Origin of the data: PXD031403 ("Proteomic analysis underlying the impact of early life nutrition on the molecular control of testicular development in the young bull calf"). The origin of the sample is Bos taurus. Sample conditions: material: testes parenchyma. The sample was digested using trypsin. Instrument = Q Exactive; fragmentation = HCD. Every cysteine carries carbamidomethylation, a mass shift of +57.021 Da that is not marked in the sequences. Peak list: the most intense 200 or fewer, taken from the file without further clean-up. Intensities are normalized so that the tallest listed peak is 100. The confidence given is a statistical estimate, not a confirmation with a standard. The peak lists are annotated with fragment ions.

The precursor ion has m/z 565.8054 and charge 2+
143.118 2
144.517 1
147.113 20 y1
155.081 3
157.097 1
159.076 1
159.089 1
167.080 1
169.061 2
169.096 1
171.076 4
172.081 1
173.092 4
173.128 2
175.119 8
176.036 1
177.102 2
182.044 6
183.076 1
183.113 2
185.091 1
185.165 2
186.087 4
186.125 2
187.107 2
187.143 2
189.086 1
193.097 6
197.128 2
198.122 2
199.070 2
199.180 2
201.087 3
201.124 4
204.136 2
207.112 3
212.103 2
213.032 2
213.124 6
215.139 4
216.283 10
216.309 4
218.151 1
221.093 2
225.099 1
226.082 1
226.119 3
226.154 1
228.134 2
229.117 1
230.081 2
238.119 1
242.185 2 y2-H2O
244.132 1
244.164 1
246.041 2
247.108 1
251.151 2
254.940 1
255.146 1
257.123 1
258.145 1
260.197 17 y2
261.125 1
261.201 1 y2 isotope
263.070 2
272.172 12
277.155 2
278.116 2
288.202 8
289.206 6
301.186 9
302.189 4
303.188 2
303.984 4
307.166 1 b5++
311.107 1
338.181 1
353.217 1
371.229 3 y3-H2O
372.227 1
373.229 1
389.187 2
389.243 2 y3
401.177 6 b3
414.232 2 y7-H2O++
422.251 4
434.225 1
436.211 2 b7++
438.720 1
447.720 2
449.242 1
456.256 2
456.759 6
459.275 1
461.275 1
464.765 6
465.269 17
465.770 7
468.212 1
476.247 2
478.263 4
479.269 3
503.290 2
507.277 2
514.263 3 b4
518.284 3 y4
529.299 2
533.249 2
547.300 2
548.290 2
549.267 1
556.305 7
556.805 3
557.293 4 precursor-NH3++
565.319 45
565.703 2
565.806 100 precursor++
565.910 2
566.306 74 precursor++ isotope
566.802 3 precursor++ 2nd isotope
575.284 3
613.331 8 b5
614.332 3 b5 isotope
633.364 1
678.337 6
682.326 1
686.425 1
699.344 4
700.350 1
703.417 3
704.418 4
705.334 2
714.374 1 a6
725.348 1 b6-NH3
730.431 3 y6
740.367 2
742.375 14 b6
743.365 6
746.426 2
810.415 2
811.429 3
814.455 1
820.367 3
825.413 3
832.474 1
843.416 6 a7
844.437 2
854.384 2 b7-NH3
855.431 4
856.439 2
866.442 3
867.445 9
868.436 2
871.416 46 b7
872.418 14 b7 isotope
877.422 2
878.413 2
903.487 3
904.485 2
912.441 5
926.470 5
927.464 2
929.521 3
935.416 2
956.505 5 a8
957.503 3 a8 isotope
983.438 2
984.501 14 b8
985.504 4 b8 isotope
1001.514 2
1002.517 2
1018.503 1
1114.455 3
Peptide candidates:
  REDLVEEIK, 0.99
Calculated mass: 1129.5979 Da
Observed mass: 1129.596 Da
Order not shown by the fragments: R1-D3
Likely interfering peptide: GYSFTTTAER, 2+, precursor 566.77. Ions: 175.119 is y1 | 221.093 is b2 | 476.247 is y4 | 678.337 is y6 | 825.413 is y7 | 912.441 is y8